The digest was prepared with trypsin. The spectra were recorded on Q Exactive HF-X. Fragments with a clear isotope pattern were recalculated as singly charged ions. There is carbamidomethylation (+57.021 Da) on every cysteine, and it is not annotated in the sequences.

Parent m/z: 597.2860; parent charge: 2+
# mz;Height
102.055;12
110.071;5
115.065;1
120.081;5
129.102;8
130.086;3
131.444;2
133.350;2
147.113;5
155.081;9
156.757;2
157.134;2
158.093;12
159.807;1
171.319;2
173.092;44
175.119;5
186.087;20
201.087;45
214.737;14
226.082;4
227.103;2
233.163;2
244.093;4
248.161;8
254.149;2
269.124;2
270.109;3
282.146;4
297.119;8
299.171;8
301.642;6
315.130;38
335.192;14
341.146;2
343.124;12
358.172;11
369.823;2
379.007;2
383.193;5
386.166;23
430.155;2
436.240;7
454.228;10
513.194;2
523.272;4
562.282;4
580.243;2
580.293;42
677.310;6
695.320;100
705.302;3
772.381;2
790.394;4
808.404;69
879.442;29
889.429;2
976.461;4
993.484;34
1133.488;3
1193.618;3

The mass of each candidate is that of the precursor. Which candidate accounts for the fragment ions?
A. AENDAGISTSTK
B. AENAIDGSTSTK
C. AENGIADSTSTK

B
The matched b and y ions number 10 for A, 13 for B and 9 for C.

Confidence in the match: very strong
What each peak is: 102.055 -> Imm-E, 129.102 -> y1-H2O, 130.086 -> y1-NH3, 147.113 -> y1, 158.093 -> internal NA-CO, 173.092 -> a2, 186.087 -> internal NA, 201.087 -> b2, 226.082 -> internal EN-H2O, 244.093 -> internal EN, 248.161 -> y2, 297.119 -> b3-H2O, 299.171 -> internal NAI, 315.130 -> b3, 335.192 -> y3, 358.172 -> a4, 386.166 -> b4, 436.240 -> y4, 523.272 -> y5, 562.282 -> y6-H2O, 580.293 -> y6, 677.310 -> y7-H2O, 695.320 -> y7, 790.394 -> y8-H2O, 808.404 -> y8, 879.442 -> y9, 976.461 -> y10-NH3, 993.484 -> y10